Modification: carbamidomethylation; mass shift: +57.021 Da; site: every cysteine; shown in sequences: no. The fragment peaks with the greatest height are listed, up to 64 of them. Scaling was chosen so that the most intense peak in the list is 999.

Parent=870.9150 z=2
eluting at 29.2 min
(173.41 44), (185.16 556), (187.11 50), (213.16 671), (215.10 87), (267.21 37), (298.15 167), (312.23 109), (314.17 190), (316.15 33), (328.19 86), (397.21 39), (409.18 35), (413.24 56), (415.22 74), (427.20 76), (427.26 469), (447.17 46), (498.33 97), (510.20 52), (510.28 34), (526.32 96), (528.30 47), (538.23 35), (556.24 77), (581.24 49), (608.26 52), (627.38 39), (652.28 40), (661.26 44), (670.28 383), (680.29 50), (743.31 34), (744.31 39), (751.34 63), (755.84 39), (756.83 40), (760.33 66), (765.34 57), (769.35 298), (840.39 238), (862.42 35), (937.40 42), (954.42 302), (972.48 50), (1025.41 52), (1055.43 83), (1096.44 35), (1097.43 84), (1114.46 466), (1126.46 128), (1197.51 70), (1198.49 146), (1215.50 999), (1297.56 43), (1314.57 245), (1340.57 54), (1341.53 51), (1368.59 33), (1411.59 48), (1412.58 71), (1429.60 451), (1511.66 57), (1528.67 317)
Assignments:
298.15 y3+ +HAA
427.20 y4+ +E
556.24 y5+ +E
670.28 y6+ +N
769.35 y7+ +V
840.39 y8+ +A
954.42 y9+ +N
1114.46 y10+ +C
1215.50 y11+ +T
608.26 y11++
1314.57 y12+ +V
1429.60 y13+ +D
1528.67 y14+ +V
213.16 b2+ +LV
312.23 b3+ +V
427.26 b4+ +D
526.32 b5+ +V
972.48 b9+
409.18 y4-H2O+
538.23 y5-H2O+
652.28 y6-H2O+
751.34 y7-H2O+
937.40 y9-NH3+
1096.44 y10-H2O+
1097.43 y10-NH3+
1197.51 y11-H2O+
1198.49 y11-NH3+
1297.56 y12-NH3+
1411.59 y13-H2O+
1412.58 y13-NH3+
1511.66 y14-NH3+
755.84 y14-H2O++
185.16 a2+
498.33 a5+
187.11 int VD-CO
215.10 int VD
314.17 int VVD
316.15 int DVT
413.24 int VVDV
415.22 int VDVT
447.17 int TCNA
Potential peptides: {"LVVDVTCNAVNEEHAA": 0.99}
Elemental formula: C72H117N21O27S | Calculated mass: 1739.8148 Da | Precursor error: +0.3 ppm | Share of listed intensity explained: 86% | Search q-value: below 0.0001 | Taxon: Ferrimicrobium acidiphilum | Peptide ends: one end was not made by the enzyme

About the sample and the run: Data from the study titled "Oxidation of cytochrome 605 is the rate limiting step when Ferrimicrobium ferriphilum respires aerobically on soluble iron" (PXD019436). Sample organism: Ferrimicrobium acidiphilum DSM 19497. Conditions of this sample: strain: DSM 19497; material: cells. The enzyme used for digestion was trypsin. Instrument used: Orbitrap Fusion. Fragmentation used: HCD.